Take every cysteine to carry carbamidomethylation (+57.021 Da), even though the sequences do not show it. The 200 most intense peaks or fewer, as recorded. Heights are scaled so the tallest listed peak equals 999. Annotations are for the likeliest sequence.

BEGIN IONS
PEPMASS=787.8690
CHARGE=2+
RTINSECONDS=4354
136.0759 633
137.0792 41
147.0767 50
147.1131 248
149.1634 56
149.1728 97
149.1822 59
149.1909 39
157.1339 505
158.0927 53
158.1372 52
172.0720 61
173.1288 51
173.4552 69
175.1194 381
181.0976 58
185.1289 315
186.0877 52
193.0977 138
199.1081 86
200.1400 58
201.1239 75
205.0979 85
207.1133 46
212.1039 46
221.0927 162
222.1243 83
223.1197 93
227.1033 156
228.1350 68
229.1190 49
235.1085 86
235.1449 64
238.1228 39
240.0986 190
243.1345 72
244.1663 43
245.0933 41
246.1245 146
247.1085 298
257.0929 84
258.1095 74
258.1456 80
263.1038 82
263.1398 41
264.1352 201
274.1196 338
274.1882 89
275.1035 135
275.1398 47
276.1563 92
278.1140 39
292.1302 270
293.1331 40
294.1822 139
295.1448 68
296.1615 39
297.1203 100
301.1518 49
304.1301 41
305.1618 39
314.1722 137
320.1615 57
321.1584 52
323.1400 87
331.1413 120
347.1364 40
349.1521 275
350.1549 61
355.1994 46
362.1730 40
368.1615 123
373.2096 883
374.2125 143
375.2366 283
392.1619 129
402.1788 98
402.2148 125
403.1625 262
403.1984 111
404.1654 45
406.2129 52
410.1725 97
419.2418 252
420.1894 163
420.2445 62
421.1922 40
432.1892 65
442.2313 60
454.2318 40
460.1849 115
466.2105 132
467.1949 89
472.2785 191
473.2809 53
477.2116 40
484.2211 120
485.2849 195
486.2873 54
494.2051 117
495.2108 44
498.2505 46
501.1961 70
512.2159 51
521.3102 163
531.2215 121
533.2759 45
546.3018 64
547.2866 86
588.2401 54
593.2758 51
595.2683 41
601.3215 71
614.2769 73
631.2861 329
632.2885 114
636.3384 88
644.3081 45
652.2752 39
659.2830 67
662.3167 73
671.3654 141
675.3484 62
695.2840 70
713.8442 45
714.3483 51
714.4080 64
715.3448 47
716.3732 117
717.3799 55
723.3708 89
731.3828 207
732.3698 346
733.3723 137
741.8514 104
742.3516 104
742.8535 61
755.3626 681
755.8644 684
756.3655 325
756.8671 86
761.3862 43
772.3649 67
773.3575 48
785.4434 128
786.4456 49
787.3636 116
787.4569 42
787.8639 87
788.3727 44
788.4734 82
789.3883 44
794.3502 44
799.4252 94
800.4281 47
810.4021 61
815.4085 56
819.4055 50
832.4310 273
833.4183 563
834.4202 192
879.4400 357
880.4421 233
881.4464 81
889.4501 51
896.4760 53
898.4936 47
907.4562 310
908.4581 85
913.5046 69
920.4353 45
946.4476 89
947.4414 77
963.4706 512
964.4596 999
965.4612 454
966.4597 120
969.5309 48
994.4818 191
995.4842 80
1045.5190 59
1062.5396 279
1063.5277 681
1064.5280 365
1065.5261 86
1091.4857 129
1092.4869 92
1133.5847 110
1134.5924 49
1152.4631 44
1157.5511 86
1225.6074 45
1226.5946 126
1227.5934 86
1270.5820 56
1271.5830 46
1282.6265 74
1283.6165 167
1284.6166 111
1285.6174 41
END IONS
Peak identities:
175.1194	y1 +R
274.1882	y2 +V
375.2366	y3 +T
546.3018	y5 +GN
675.3484	y6 +E
732.3698	y7 +G
833.4183	y8 +T
964.4596	y9 +M
1063.5277	y10 +V
1226.5946	y11 +Y
1283.6165	y12 +G
292.1302	b3 +GSF
349.1521	b4 +G
512.2159	b5 +Y
158.0927	y1-NH3
714.3483	y7-H2O
815.4085	y8-H2O
946.4476	y9-H2O
1045.5190	y10-H2O
274.1196	b3-H2O
331.1413	b4-H2O
494.2051	b5-H2O
593.2758	b6-H2O
264.1352	a3
321.1584	a4
484.2211	a5
320.1615	internal GYV
368.1615	internal FGY
136.0759	imm. Y
137.0792	imm. Y iso1
293.1331	b3 iso1
350.1549	b4 iso1
495.2108	b5-H2O iso1
733.3723	y7 iso1
834.4202	y8 iso1
965.4612	y9 iso1
966.4597	y9 iso2
1064.5280	y10 iso1
1065.5261	y10 iso2
1227.5934	y11 iso1
1284.6166	y12 iso1
1285.6174	y12 iso2
First choice: GSFGYVMTGEGNTVR
Match confidence: 0.99
Competing matches: -
Modifications: none | Calculated mass: 1573.7195 Da | Precursor mass error: +2.5 ppm | Bonds covered: 11 of 14 | Precursor neutral mass: 1573.723 Da

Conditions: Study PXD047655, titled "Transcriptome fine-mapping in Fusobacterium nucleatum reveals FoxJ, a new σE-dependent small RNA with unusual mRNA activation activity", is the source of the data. The sample was taken from Fusobacterium nucleatum subsp. nucleatum ATCC 23726. Sample details: strain: ATCC 23726; material: cells; genome: NZ_CP028109.1. Enzyme used for proteolysis: trypsin. Data were collected with HCD fragmentation on Orbitrap Fusion.